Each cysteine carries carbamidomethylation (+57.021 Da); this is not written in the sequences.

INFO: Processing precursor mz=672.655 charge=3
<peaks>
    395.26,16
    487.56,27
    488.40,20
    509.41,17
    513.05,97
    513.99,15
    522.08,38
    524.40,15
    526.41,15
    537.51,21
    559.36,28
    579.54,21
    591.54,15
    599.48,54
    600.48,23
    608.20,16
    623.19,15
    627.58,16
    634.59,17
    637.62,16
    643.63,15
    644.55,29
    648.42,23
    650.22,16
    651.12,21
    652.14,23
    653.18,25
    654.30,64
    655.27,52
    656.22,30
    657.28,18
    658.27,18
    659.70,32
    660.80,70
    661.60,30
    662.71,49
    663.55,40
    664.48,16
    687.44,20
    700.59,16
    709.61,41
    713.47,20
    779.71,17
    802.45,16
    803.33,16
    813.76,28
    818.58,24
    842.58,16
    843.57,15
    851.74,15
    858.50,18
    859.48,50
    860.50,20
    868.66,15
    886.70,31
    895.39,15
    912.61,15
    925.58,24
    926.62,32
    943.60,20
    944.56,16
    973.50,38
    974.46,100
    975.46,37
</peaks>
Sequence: LIQLMNETVDGDYQ[+0.9840]TFK (secure, 98%)
Modified residues: deamidation on Q14
Theoretical neutral mass: 2014.9558 Da
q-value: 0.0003
Neutral mass: 2014.943 Da
Order not shown by the fragments: Q3-M5, T15-K17
Interpreted peaks: 395.26 -> y(3) | 524.40 -> y(4) | 687.44 -> y(5) | 802.45 -> y(6) | 859.48 -> y(7) | 974.46 -> y(8) | 537.51 -> y(9) 2+ | 709.61 -> y(12) 2+ | 895.39 -> y(15) 2+ | 599.48 -> b(5) | 713.47 -> b(6) | 842.58 -> b(7) | 943.60 -> b(8) | 522.08 -> b(9) 2+ | 608.20 -> b(11) 2+ | 513.05 -> b(9)-H2O 2+ | 926.62 -> b(16)-H2O 2+ | 600.48 -> b(5) iso1 | 860.50 -> y(7) iso1 | 975.46 -> y(8) iso1

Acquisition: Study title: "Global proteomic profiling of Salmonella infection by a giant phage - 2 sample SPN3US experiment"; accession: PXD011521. Digest: trypsin. MS used: LTQ Orbitrap Velos. Low-resolution MS/MS; allow 0.5 m/z on fragment masses.